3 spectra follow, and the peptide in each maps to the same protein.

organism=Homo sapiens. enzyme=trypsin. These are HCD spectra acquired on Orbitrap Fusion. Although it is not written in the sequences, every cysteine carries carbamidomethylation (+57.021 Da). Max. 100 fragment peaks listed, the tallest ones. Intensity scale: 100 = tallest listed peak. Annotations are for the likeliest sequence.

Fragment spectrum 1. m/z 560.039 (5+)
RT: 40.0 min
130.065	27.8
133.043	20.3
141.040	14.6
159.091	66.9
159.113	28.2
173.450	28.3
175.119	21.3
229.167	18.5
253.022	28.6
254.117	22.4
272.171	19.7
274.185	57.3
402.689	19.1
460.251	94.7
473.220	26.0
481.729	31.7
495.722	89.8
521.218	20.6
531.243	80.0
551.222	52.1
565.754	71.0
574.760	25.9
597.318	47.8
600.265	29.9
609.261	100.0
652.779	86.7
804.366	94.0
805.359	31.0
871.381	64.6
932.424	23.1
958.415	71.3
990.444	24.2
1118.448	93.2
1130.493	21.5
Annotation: 609.26 = y10 2+, 460.25 = y4, 804.37 = b7, 1118.45 = y9, 495.72 = b8 2+, 652.78 = y11 2+, 531.24 = b9 2+, 958.42 = y8, 565.75 = b10-H2O 2+, 159.09 = W immonium, 871.38 = y7, 274.19 = y2, 551.22 = y9-NH3 2+, 597.32 = y5, 600.27 = y10-H2O 2+, 574.76 = b10 2+, 990.44 = b8, 1130.49 = b10-H2O, 175.12 = y1, 521.22 = y13 3+, 133.04 = C(cam) immonium, 402.69 = b7 2+
Call: IHEHGTEWASSPCSVCSCNHGEVR
Estimated confidence: 0.99
Could also be: none found

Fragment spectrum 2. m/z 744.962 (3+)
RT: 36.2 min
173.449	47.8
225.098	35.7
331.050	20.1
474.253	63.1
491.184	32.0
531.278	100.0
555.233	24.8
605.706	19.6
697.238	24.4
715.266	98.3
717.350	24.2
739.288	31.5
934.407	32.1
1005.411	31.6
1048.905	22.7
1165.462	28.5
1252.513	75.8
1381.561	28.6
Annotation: 531.28 = y5, 715.27 = b6, 1252.51 = y11, 474.25 = y4, 225.10 = b2, 934.41 = y8, 491.18 = b8 2+, 739.29 = precursor-NH3 3+, 1381.56 = y12, 1165.46 = y10, 555.23 = b5, 717.35 = y6, 605.71 = b10-H2O 2+
Call: HSCAVCHESCAGCWGPTEK
Estimated confidence: 0.99
Could also be: none found

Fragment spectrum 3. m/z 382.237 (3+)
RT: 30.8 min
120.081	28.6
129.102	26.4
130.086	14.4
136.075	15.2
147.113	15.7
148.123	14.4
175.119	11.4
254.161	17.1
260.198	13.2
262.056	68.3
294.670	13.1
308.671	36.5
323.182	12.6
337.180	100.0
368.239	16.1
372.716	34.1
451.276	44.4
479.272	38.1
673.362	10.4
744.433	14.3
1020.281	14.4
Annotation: 337.18 = b6 2+, 451.28 = a4, 479.27 = b4, 308.67 = b5 2+, 129.10 = y1-H2O, 254.16 = b2, 147.11 = y1, 130.09 = y1-NH3, 260.20 = y2, 673.36 = b6
Call: RPPQHGVLLK
Estimated confidence: 0.99
Could also be: none found

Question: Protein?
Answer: Extracellular matrix organizing protein FRAS1 (FRAS1, Q86XX4).